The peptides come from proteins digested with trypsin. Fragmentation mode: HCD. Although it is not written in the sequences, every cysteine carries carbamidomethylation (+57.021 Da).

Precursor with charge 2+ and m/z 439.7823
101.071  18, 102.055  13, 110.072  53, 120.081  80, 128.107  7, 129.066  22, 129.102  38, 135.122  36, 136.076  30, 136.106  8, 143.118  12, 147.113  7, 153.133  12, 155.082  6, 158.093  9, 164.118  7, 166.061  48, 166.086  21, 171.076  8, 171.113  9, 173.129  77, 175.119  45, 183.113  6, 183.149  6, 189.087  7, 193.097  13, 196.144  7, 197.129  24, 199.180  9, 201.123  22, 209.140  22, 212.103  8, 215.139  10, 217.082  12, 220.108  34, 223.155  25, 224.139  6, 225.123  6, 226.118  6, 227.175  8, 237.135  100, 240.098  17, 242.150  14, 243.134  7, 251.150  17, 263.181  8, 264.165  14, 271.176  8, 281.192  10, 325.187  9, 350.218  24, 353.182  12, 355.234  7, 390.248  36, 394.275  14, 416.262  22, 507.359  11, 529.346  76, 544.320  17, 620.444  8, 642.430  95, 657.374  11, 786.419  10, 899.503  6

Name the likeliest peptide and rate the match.
VHIIGALR
Assignment confidence: 0.99

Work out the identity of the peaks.
175.119 -> y1 | 416.262 -> y4 | 529.346 -> y5 | 642.430 -> y6 | 390.248 -> y7 2+ | 237.135 -> b2 | 350.218 -> b3 | 158.093 -> y1-NH3 | 271.176 -> y2-NH3 | 209.140 -> a2 | 242.150 -> int. IGA | 355.234 -> int. IIGA | 110.072 -> imm. H

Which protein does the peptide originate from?
Transmembrane protein 43 (Tmem43, Q9DBS1), residues 89 to 96.

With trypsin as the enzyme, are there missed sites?
Missed cleavages: none.

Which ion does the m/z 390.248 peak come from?
mz=390.248; ion=y7 2+; description=the last 7 residues (HIIGALR), charge 2+

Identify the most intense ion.
m/z: 237.135 | Ion: b2 | Description: the first 2 residues (VH), charge 1+